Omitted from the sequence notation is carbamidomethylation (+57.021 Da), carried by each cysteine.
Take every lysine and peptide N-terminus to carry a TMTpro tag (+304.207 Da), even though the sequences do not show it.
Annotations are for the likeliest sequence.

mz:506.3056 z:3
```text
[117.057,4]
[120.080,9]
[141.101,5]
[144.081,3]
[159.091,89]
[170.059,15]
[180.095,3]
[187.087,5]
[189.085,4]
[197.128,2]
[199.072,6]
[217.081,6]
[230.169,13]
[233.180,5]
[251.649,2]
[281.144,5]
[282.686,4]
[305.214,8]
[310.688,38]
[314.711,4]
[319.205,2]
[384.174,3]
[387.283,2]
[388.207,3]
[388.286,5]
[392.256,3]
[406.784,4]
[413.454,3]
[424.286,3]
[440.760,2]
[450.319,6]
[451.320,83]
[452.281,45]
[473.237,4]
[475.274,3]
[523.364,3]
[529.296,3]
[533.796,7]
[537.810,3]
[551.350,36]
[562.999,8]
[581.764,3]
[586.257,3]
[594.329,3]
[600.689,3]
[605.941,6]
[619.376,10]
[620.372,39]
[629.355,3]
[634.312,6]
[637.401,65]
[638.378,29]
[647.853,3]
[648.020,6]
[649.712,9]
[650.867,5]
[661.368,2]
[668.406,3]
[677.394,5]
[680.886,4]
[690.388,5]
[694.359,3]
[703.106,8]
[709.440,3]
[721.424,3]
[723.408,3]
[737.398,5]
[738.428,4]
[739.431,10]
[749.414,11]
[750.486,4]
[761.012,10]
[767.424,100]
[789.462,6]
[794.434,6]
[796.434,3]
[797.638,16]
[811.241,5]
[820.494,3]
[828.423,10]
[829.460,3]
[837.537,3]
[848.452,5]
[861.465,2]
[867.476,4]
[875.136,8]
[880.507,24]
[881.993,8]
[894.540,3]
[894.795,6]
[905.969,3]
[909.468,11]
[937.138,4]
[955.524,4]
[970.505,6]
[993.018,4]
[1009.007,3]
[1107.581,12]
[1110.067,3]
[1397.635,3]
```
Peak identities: 451.320 [y1 +K], 637.401 [y2 +W], 319.205 [y2^2+], 750.486 [y3 +L], 452.281 [b1 +F], 551.350 [b2 +V], 638.378 [b3 +S], 767.424 [b4 +E], 880.507 [b5 +L], 310.688 [y2-NH3^2+], 475.274 [y5-NH3^2+], 620.372 [b3-H2O], 749.414 [b4-H2O], 424.286 [a1], 739.431 [a4], 189.085 [internal SE-CO], 199.072 [internal SE-H2O], 217.081 [internal SE], 120.080 [Imm-F], 159.091 [Imm-W], 305.214 [intact tag]
Candidate: FVSELWK (confidence 95%)
Monoisotopic mass: 1515.8946 Da
Explained intensity: 61%
Bonds covered: 6 of 6
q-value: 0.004
From protein: Myosin-9 (MYH9, P35579)
Residues: 607-613
Taxon: Homo sapiens

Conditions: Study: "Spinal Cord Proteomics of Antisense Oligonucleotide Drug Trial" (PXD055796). The origin of the sample is Homo sapiens. The sample: run type: fraction series; material: spinal cord tissue; extract: high-pH reversed-phase peptide fraction; fraction: 23. Proteolytic enzyme: trypsin. Instrument = Orbitrap Astral; fragmentation = HCD.